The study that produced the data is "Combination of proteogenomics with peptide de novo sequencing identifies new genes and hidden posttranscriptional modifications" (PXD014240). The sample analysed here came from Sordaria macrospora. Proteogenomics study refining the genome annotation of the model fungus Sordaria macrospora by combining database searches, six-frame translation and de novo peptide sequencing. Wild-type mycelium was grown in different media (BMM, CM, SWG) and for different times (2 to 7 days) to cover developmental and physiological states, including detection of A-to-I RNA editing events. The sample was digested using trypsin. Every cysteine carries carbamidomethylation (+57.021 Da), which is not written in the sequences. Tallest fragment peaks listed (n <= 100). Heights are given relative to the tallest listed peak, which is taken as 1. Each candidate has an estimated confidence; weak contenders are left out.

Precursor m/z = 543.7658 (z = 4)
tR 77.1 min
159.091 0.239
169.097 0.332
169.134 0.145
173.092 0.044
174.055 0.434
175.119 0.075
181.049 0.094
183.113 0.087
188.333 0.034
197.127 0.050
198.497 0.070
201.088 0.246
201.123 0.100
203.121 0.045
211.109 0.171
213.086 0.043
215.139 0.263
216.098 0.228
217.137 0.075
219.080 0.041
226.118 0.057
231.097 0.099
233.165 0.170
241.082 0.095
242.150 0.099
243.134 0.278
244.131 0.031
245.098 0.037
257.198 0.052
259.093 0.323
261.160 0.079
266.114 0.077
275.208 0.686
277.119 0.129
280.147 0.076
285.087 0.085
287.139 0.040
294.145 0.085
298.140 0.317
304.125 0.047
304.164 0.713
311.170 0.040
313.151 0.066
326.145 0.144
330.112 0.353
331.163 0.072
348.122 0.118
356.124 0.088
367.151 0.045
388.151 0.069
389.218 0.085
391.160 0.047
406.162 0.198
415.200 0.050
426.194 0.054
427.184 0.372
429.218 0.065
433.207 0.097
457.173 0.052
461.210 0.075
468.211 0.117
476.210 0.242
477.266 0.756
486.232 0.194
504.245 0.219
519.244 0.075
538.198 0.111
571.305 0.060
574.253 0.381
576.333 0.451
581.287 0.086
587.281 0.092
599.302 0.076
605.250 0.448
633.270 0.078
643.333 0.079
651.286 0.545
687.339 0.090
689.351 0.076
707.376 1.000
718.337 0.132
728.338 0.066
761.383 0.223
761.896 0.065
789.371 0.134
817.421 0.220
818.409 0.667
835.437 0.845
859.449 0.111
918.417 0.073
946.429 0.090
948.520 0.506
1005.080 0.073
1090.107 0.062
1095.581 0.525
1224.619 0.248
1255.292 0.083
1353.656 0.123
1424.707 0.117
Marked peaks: 159.091 immonium W, 169.097 int. PA, 173.092 int. EA-CO, 201.088 int. EA, 219.080 int. AM(+15.99), 231.097 int. EE-CO, 233.165 int. FI-CO, 241.082 int. EE-H2O, 242.150 int. IQ, 244.131 int. DK, 257.198 y_2-H2O, 259.093 int. EE, 261.160 int. FI, 275.208 y_2, 277.119 int. EF, 298.140 int. PAE, 304.164 b_2, 313.151 int. SDK-H2O, 330.112 int. EAM(+15.99)-H2O, 331.163 int. SDK, 348.122 int. EAM(+15.99), 388.151 int. EEF-H2O, 389.218 int. FIQ, 391.160 int. W(+3.99)EA, 406.162 int. EEF, 415.200 b_3-H2O, 427.184 int. PAEE, 433.207 b_3, 477.266 y_4, 486.232 b_4-H2O, 504.245 b_4, 519.244 int. EEFI, 538.198 int. W(+3.99)EAM(+15.99), 574.253 int. PAEEF, 576.333 y_5, 587.281 b_5-CH4SO, 633.270 b_5-H2O, 651.286 b_5, 707.376 y_6, 761.383 y_13++, 817.421 y_7-H2O, 818.409 y_7-NH3, 835.437 y_7, 948.520 y_8, 1095.581 y_9, 1224.619 y_10, 1353.656 y_11, 1424.707 y_12
Interpretation: LW(+3.99)EAM(+15.99)PAEEFIQMVSDKK
Match confidence: 90%
Alternatives: none found
Molecular formula: C96H150N22O31S2 | Theoretical neutral mass: 2171.0279 Da | Explained intensity: 70% | Cleavages seen: 14 of 17 | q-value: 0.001 | Neutral mass: 2171.034 Da